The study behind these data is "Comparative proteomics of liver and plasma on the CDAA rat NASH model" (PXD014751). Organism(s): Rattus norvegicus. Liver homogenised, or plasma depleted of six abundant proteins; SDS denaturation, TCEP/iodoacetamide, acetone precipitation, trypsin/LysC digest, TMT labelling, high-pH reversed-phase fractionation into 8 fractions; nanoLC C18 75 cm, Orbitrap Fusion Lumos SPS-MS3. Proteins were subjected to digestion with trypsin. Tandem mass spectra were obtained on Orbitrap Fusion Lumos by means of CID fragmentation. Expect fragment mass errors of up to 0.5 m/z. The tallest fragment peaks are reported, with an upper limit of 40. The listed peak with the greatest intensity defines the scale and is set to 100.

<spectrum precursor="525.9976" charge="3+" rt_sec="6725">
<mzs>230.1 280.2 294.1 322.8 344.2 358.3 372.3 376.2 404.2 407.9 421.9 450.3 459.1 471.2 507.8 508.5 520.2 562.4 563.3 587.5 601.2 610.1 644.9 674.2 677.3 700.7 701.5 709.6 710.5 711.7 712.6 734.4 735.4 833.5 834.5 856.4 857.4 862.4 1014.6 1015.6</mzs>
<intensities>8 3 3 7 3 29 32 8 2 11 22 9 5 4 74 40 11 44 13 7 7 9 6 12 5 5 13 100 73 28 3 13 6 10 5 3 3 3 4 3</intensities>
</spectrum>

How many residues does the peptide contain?
Residues: 8.

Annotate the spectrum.
376.2 is y1, 562.4 is y2, 677.3 is y3, 734.4 is y4, 833.5 is y5, 587.5 is b1, 322.8 is b2++, 372.3 is b3++, 421.9 is b4++, 450.3 is b5++, 1014.6 is b6, 507.8 is b6++, 601.2 is b7++, 358.3 is y1-H2O, 520.2 is prec-H2O+++, 563.3 is y2 iso1, 735.4 is y4 iso1, 834.5 is y5 iso1, 1015.6 is b6 iso1

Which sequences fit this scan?
1. [+229.1629]-K[+229.1629]GVVGDWK[+229.1629] | 99%

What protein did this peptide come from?
Sulfotransferase 1B1 (Sult1b1, P52847), residues 259 to 266.

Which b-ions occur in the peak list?
b1, b2, b3, b4, b5, b6 and b7.

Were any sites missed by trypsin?
The enzyme failed to cut after K1, giving a count of 1.